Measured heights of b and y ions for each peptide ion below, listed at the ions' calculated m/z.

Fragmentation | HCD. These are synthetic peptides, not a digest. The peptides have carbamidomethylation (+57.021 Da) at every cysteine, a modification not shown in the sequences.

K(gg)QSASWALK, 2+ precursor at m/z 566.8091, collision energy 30
147.113 39 y1
260.197 29 y2
331.234 20 y3
371.204 21 b2
401.696 2 b6^2+
437.214 3 b7^2+
458.236 7 b3
517.313 9 y4
529.273 9 b4
604.345 15 y5
616.305 8 b5
675.382 15 y6
762.414 100 y7
802.384 7 b6
873.421 38 b7
890.473 20 y8
986.505 15 b8

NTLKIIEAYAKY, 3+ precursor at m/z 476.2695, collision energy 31
182.081 100 y1
216.098 33 b2
272.642 25 y4^2+
308.160 10 y5^2+
310.176 95 y2
329.182 13 b3
381.213 98 y3
442.266 2 b8^2+
457.277 12 b4
544.277 72 y4
549.813 17 y9^2+
570.361 53 b5
606.355 9 y10^2+
615.314 73 y5
623.364 5 b11^2+
656.879 8 y11^2+
683.445 13 b6
744.356 45 y6
812.488 6 b7
857.440 18 y7
970.524 19 y8

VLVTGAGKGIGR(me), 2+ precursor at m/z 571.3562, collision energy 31
189.135 29 y1
213.160 84 b2
246.156 4 y2
301.193 2 y6^2+
312.228 15 b3
336.711 1 y7^2+
365.222 15 y8^2+
413.276 5 b4
415.746 66 y9^2+
416.262 26 y4
465.280 93 y10^2+
470.297 1 b5
521.822 41 y11^2+
544.357 7 y5
601.378 31 y6
672.415 16 y7
729.437 57 y8
830.484 100 y9
929.553 53 y10
1042.637 2 y11

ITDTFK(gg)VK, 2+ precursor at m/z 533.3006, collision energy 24
147.113 24 y1
215.139 40 b2
246.181 4 y2
330.166 4 b3
426.235 3 y6^2+
431.214 4 b4
476.759 22 y7^2+
488.319 11 y3
578.282 3 b5
635.388 13 y4
736.435 20 y5
851.462 100 y6
919.488 6 b7
952.510 60 y7

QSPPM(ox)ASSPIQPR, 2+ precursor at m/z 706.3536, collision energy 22
216.098 1 b2
272.172 7 y2
400.230 2 y3
598.808 100 y11^2+
610.367 5 y5
642.324 2 y12^2+
784.431 4 y7
855.468 2 y8
1099.556 3 y10
1196.609 2 y11

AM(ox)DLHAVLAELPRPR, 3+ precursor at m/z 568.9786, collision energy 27
219.080 8 b2
319.708 37 y5^2+
334.107 27 b3
447.191 8 b4
476.290 10 y8^2+
525.326 6 y4
525.825 21 y9^2+
561.343 67 y10^2+
584.250 12 b5
629.873 100 y11^2+
638.410 6 y5
686.415 26 y12^2+
743.928 67 y13^2+
754.355 6 b7
1067.519 11 b10

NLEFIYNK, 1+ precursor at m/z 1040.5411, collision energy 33
147.113 9 y1
228.134 100 b2
261.156 38 y2
357.177 97 b3
424.219 62 y3
504.245 80 b4
537.303 26 y4
617.329 18 b5
684.372 23 y5
780.393 4 b6
813.414 10 y6
926.498 3 y7

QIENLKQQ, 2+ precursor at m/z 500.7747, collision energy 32
147.076 59 y1
242.150 20 b2
275.135 39 y2
371.193 6 b3
403.230 100 y3
516.314 39 y4
630.357 47 y5
726.414 10 b6
759.400 67 y6
872.484 8 y7

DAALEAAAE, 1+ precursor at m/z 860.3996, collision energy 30
148.060 5 y1
187.071 17 b2
219.098 14 y2
258.108 100 b3
290.135 4 y3
361.172 5 y4
371.193 35 b4
490.214 5 y5
500.235 33 b5
571.272 52 b6
603.298 2 y6
642.309 28 b7
713.346 6 b8

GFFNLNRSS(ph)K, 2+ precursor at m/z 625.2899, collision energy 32
147.113 48 y1
205.097 100 b2
352.166 45 b3
466.208 22 b4
523.245 14 y8^2+
579.293 18 b5
671.287 27 y5
784.371 36 y6
849.437 85 b7
898.414 43 y7
936.469 19 b8
1045.483 31 y8

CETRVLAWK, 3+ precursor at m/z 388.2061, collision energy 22
147.113 26 y1
259.160 2 y4^2+
274.118 9 b4^2+
290.081 11 b2
323.652 10 b5^2+
333.192 11 y2
380.195 7 b6^2+
386.745 12 y6^2+
404.229 47 y3
415.713 2 b7^2+
437.269 100 y7^2+
501.790 52 y8^2+
508.753 3 b8^2+
517.313 18 y4
547.229 4 b4
616.382 4 y5
646.298 9 b5
759.382 3 b6
830.419 16 b7

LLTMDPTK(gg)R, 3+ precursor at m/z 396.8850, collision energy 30
175.119 10 y1
227.175 18 b2
308.182 41 y4^2+
328.223 6 b3
365.696 3 y5^2+
417.257 17 y2
431.216 2 y6^2+
481.740 2 y7^2+
518.305 20 y3
574.291 2 b5
615.357 100 y4
730.384 47 y5
861.425 10 y6
962.472 3 y7